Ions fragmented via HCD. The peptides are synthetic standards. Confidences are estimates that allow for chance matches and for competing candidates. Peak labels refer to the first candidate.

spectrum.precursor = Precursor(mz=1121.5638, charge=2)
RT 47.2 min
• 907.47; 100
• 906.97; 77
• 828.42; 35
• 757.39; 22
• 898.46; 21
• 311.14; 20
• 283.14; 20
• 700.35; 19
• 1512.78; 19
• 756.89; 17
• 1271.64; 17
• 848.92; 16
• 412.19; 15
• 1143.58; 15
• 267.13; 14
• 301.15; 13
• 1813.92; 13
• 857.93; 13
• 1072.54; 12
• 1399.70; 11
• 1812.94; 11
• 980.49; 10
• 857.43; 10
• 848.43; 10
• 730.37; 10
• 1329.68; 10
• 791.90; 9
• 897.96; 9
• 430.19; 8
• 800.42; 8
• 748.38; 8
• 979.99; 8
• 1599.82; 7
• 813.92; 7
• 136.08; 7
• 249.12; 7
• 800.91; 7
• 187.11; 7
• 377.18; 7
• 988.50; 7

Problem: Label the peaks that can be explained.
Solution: 267.13: y2; 430.19: y3; 187.11: b2; 828.42: b7; 1072.54: b9; 1143.58: b10; 1271.64: b11; 1399.70: b12; 700.35: b12^2+; 1512.78: b13; 756.89: b13^2+; 1599.82: b14; 800.42: b14^2+; 857.43: b15^2+; 1812.94: b16; 906.97: b16^2+; 988.50: b17^2+; 249.12: y2-H2O; 412.19: y3-H2O; 907.47: b8-H2O; 748.38: b13-NH3^2+; 791.90: b14-NH3^2+; 848.43: b15-H2O^2+; 848.92: b15-NH3^2+; 897.96: b16-H2O^2+; 898.46: b16-NH3^2+; 979.99: b17-NH3^2+; 283.14: internal YF-CO; 301.15: internal SNV; 311.14: internal YF; 377.18: internal NVY; 136.08: imm Y; 757.39: b13^2+ isotope; 857.93: b15^2+ isotope; 980.49: b17-NH3^2+ isotope

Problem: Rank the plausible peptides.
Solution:
* SVLEENRPFAQQLSNVYFT - 0.99

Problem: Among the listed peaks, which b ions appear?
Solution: b2, b7, b9, b10, b11, b12, b13, b14, b15, b16 and b17.

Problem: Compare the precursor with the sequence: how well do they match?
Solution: Theoretical m/z = 1121.5606, thus error = +2.9 ppm.